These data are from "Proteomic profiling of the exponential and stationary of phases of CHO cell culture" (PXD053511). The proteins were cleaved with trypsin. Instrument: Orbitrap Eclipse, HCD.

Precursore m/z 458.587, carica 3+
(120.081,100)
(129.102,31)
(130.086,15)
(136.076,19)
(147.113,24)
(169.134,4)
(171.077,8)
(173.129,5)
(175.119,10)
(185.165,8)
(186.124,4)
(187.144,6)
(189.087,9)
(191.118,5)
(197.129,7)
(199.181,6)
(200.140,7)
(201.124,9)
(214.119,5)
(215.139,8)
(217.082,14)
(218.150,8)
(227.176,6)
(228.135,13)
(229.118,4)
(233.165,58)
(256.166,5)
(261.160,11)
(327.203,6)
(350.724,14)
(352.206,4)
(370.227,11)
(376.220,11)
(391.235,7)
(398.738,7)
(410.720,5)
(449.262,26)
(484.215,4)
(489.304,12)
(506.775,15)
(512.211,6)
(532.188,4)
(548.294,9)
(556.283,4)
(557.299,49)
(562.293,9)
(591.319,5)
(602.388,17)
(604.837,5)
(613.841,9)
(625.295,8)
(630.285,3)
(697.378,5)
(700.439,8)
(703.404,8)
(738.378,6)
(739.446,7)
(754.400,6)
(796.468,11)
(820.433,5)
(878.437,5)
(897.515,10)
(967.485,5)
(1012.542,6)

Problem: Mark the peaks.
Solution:
120.081 Imm-F
129.102 y1-H2O
130.086 y1-NH3
147.113 y1
187.144 LT-CO internal
189.087 TD-CO internal
197.129 LT-H2O internal
199.181 LL-CO internal
200.140 y2-H2O
201.124 y2-NH3
215.139 LT internal
217.082 TD internal
218.150 y2
227.176 LL internal
233.165 a2
261.160 b2
370.227 y7(2+)
376.220 y4
398.738 y8(2+)
449.262 y9(2+)
489.304 y5
506.775 y10(2+)
548.294 y11-H2O(2+)
557.299 y11(2+)
602.388 y6
604.837 y12-H2O(2+)
613.841 y12(2+)
739.446 y7
796.468 y8
897.515 y9
1012.542 y10

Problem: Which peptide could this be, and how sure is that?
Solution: FLTDTGHLLSAAK
How sure: 0.99

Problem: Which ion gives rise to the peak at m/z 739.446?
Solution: The m/z 739.446 peak is y7, meaning the last 7 residues (HLLSAAK), charge 1+.